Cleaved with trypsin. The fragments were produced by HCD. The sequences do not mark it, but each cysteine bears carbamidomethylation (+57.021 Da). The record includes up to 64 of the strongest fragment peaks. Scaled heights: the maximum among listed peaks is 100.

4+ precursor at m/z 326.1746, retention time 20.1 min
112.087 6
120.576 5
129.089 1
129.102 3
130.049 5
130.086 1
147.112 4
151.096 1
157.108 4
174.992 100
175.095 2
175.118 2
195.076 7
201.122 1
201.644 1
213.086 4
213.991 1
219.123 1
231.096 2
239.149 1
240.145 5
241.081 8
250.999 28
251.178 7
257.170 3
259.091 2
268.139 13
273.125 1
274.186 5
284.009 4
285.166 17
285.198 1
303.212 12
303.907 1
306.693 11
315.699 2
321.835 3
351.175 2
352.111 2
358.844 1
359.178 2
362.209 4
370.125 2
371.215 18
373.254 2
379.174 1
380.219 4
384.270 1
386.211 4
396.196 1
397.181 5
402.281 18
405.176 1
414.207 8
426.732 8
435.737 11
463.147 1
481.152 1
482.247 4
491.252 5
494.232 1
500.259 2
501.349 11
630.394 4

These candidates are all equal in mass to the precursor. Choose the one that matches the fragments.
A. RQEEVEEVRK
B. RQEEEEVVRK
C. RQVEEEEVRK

Answer: B

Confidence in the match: 99%
Explained peaks: y3 402.281; y6-H2O 2+ 371.215; b2 285.166; b2-NH3 268.139; y2 303.212; y7-H2O 2+ 435.737; y4 501.349; y5-H2O 2+ 306.693; b3 414.207; y4 2+ 251.178; R-NH3 immonium 112.087; b3-NH3 397.181; y6 2+ 380.219; y5 630.394; a3 386.211; y1 147.112; a2 257.170; y1-H2O 129.102; y5 2+ 315.699; y8-H2O 2+ 500.259; y1-NH3 130.086; y3 2+ 201.644; y3-H2O 384.270; b3-H2O 396.196